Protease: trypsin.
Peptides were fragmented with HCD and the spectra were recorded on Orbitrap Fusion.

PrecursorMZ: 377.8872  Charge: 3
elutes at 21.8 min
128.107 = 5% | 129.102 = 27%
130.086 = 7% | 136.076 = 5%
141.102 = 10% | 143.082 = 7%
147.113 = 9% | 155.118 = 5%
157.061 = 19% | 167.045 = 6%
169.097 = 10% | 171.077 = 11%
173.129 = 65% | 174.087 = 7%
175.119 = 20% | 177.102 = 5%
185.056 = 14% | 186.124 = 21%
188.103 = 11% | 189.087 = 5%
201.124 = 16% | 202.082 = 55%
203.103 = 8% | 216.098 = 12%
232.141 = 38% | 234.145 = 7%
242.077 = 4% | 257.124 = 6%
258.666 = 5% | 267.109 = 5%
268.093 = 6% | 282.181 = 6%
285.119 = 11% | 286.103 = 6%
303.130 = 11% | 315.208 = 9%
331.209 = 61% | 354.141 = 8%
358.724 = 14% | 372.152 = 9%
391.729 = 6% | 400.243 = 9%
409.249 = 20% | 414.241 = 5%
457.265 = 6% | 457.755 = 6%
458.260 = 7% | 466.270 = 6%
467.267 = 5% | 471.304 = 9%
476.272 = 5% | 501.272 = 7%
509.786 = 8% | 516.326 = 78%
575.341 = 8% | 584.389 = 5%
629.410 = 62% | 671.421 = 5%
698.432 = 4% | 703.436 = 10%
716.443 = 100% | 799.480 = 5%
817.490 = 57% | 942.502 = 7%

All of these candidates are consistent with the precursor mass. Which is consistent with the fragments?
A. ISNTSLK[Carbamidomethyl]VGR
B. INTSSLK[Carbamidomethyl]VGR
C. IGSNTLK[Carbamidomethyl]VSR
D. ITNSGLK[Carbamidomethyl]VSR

The answer is A, ISNTSLK[Carbamidomethyl]VGR.

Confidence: probable, 90%
Peak annotations: 716.443 is y6, 516.326 is y4, 173.129 is a2, 629.410 is y5, 331.209 is y3, 817.490 is y7, 202.082 is int. SN, 232.141 is y2, 409.249 is y7++, 175.119 is y1, 201.124 is b2, 358.724 is y6++, 216.098 is int. NT, 171.077 is int. TS-H2O, 285.119 is int. SNT-H2O, 188.103 is int. NT-CO, 303.130 is int. SNT, 315.208 is y5++, 400.243 is y7-H2O++, 509.786 is y9++, 174.087 is int. SN-CO, 501.272 is y9-NH3++, 458.260 is y8-NH3++ 13C, 457.265 is y8-H2O++, 466.270 is y8++, 457.755 is y8-NH3++, 258.666 is y4++, 799.480 is y7-H2O, 189.087 is int. TS, 698.432 is y6-H2O